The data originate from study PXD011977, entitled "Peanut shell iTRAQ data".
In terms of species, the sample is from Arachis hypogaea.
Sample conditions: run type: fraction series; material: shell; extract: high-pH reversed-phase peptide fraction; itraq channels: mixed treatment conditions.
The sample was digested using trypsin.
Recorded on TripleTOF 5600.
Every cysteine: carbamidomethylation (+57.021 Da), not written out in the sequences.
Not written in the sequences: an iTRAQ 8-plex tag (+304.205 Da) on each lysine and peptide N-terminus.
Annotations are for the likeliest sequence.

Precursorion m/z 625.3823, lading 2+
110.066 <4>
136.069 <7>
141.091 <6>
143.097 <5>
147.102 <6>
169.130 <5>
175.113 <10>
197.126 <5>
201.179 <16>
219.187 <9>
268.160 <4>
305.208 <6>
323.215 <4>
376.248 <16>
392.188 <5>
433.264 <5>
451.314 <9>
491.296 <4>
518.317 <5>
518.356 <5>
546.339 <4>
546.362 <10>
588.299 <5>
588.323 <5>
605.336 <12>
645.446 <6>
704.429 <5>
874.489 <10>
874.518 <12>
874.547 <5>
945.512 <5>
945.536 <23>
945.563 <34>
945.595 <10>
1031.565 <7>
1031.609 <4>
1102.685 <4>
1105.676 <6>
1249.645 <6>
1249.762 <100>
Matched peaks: {"y5": 605.336, "y8": 874.518, "b1": 376.248, "b2": 433.264, "b3": 546.362, "y3-NH3": 392.188, "y5-NH3": 588.323, "a3": 518.356}
Possible sequences:
* AGIVPVSFR - tentative, 60%
Measured neutral mass: 1248.750 Da